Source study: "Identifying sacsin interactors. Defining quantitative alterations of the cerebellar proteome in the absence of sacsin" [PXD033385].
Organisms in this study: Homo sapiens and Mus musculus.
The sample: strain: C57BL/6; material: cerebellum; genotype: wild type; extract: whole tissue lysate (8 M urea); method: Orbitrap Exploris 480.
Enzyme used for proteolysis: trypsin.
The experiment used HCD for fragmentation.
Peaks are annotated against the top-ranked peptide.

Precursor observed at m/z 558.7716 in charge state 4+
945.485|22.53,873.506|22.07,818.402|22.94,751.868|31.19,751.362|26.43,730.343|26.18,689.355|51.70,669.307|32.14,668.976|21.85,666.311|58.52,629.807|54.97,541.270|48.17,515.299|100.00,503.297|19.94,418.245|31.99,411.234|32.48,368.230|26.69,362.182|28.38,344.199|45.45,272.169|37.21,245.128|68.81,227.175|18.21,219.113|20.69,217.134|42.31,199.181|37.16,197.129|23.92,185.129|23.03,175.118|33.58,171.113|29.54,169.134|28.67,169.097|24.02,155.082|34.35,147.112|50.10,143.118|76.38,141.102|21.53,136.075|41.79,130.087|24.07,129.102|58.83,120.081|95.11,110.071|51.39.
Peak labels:
- 110.071: imm. H
- 129.102: y1-H2O
- 130.087: y1-NH3
- 141.102: a2
- 147.112: y1
- 169.097: b2
- 245.128: y4-H2O 2+
- 730.343: b7-H2O
Proposed sequence: APVDIHDAQAAAADEHLSIC[+57.0215]K (possible, 60%); or other (possible, 40%)
Measured neutral mass: 2231.057 Da